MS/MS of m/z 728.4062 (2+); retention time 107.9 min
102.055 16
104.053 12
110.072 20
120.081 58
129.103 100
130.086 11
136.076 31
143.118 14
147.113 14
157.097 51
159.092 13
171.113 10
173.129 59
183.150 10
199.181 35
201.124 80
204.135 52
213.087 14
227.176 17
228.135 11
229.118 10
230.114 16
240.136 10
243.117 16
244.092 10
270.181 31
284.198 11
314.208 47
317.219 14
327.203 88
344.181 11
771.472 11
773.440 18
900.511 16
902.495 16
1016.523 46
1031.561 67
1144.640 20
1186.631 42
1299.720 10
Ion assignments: 147.113 [y1 +K] | 204.135 [y2 +G] | 317.219 [y3 +L] | 773.440 [y7] | 1016.523 [y9 +NE] | 1186.631 [y11 +GL] | 1299.720 [y12 +L] | 157.097 [b1 +[Carbamyl]-L] | 270.181 [b2 +L] | 327.203 [b3 +G] | 130.086 [y1-NH3] | 129.103 [a1] | 143.118 [internal-LG-CO] | 171.113 [internal-LG] | 199.181 [internal-LL-CO] | 201.124 [internal-LD-CO] | 227.176 [internal-LL] | 228.135 [internal-LN] | 229.118 [internal-LD] | 244.092 [internal-NE] | 284.198 [internal-LGL] | 102.055 [imm(E)]
Suggested sequence: [Carbamyl]-LLGLNELDDLLGK (0.99)
Modified residues: carbamylation on the N-terminus
Molecular formula: C64H110N16O22
Mass error: -0.1 ppm
Intensity explained: 61%
Bonds covered: 8 of 12
Neutral mass: 1454.798 Da

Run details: Sample: Homo sapiens. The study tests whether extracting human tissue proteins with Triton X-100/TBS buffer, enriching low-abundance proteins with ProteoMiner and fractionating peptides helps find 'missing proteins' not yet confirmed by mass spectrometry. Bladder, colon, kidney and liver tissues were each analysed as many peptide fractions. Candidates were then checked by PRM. Recorded for this sample: material: kidney tissue; method: LC-MS/MS, Q Exactive HF. The peptides result from digestion with trypsin. Fragment ions were generated by HCD.